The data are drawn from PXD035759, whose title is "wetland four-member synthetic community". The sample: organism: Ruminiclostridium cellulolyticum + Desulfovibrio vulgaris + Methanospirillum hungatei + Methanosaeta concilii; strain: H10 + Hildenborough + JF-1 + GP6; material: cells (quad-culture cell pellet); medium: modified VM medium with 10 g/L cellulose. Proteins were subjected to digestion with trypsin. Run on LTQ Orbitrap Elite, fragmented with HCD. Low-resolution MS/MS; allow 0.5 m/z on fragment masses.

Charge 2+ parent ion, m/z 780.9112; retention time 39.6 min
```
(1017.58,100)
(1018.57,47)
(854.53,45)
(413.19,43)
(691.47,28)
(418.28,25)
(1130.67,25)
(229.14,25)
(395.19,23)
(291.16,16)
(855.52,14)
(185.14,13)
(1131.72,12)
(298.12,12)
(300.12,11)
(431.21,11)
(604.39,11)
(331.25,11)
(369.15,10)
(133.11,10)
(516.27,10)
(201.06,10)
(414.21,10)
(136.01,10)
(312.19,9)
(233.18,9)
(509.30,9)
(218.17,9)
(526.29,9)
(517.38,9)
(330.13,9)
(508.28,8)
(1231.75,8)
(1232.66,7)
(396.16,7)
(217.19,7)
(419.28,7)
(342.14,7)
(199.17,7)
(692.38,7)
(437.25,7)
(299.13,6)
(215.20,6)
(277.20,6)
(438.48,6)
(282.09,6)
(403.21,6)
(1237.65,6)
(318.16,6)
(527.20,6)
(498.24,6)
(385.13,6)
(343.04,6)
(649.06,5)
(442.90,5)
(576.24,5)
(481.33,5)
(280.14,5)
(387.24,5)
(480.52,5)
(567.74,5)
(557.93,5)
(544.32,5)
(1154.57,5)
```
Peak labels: 1017.58: y9; 1018.57: y9 isotope; 854.53: y8; 413.19: b4-H2O; 691.47: y7; 418.28: y4; 1130.67: y10; 229.14: b2; 855.52: y8 isotope; 1131.72: y10 isotope; 431.21: b4; 604.39: y6; 331.25: y3; 516.27: a5; 201.06: a2 or y2-NH3; 414.21: b4-H2O isotope; 136.01: imm Y; 312.19: b3-H2O; 509.30: y9++; 218.17: y2; 526.29: b5-H2O; 517.38: y5; 330.13: b3; 1231.75: y11; 1232.66: y11 isotope; 419.28: y4 isotope; 692.38: y7 isotope; 403.21: a4; 544.32: b5
Best match: LDTTIYYSSVSLAK [firm, 99%]
Formula: C71H113N15O24
Calculated monoisotopic mass: 1559.8083 Da
Precursor mass error: -0.3 ppm
Matched intensity: 67%
Bonds covered: 11 of 13
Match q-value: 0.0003
Protein's organism: Ruminiclostridium cellulolyticum